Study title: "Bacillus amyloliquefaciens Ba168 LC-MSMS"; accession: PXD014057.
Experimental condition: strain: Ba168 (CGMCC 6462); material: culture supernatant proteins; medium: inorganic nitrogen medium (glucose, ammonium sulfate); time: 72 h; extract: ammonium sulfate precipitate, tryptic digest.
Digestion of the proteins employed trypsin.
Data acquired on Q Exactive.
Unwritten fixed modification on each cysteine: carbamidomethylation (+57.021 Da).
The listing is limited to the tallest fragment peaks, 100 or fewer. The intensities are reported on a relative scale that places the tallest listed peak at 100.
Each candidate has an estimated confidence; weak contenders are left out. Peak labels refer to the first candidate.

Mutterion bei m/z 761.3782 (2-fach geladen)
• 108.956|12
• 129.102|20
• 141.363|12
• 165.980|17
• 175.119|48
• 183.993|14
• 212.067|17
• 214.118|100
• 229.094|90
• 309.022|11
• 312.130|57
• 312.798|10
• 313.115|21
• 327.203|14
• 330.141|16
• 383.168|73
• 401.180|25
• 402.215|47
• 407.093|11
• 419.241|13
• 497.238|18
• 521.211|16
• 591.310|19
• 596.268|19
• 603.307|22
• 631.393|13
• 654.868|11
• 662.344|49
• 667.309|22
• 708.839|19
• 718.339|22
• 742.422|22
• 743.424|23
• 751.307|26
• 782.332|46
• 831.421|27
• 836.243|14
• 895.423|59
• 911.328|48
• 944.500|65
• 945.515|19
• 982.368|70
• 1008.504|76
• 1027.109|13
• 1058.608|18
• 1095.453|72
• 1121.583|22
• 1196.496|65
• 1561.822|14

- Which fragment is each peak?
  b2: 229.094
y10: 1008.504
b4-H2O: 383.168
y10-CH4SO: 944.500
y9: 895.423
b3-H2O: 312.130
y8: 782.332
y9-CH4SO: 831.421
b4: 401.180
y11: 1121.583
y8-CH4SO: 718.339
y7-CH4SO: 603.307
y7: 667.309
b3-NH3: 313.115
y1-H2O: 129.102
y6: 596.268
b5-NH3: 497.238
b2-NH3: 212.067
b3: 330.141

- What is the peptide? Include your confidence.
  NNTAILLDASGSM[Oxidation]AK
Confidence in the match: fairly confident, 90%
Likely interfering peptide: VNITLACTECGER (2+), giving y1 175.119, b2 214.118, b3 327.203, y4 521.211, y6 751.307, y8 982.368, y9 1095.453